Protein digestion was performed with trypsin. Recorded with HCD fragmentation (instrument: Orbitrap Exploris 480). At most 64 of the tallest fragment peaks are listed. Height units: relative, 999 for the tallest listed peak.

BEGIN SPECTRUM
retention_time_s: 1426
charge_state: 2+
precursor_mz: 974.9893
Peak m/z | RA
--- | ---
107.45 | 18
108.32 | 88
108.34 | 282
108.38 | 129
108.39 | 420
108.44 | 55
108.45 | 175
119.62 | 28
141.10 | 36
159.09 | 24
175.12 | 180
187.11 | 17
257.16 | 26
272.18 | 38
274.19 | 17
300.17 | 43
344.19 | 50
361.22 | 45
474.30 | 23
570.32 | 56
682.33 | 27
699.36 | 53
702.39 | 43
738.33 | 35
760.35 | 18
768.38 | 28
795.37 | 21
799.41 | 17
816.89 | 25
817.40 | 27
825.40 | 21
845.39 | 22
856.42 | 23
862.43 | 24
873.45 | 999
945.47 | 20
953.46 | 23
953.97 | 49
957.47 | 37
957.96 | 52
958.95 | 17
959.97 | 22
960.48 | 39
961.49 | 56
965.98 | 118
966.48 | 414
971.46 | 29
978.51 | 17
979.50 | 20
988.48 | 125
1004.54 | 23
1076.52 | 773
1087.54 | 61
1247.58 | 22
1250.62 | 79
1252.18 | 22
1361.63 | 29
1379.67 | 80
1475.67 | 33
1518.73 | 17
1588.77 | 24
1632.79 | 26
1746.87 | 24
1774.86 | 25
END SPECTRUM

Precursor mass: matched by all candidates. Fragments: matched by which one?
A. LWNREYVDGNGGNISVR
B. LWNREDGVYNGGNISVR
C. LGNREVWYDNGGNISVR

Option A. For the b and y ions, the match counts are 24 for A, 19 for B and 12 for C.

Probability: 0.99
Assigned peaks: 175.12 -> y1+, 274.19 -> y2+, 361.22 -> y3+, 474.30 -> y4+, 702.39 -> y7+, 873.45 -> y9+, 988.48 -> y10+, 1087.54 -> y11+, 1250.62 -> y12+, 1379.67 -> y13+, 768.38 -> y14++, 825.40 -> y15++, 300.17 -> b2+, 570.32 -> b4+, 699.36 -> b5+, 862.43 -> b6+, 961.49 -> b7+, 1076.52 -> b8+, 1247.58 -> b10+, 1361.63 -> b12+, 1475.67 -> b13+, 738.33 -> b13++, 1588.77 -> b14+, 1774.86 -> b16+, 257.16 -> y2-NH3+, 344.19 -> y3-NH3+, 799.41 -> y8-NH3+, 856.42 -> y9-NH3+, 971.46 -> y10-NH3+, 1518.73 -> y14-NH3+, 1632.79 -> y15-NH3+, 816.89 -> y15-NH3++, 682.33 -> b5-NH3+, 845.39 -> b6-NH3+, 272.18 -> a2+, 1746.87 -> a16+, 965.98 -> precursor-H2O++, 966.48 -> precursor-NH3++, 187.11 -> internal SV, 159.09 -> imm. W, 817.40 -> y15-NH3++ isotope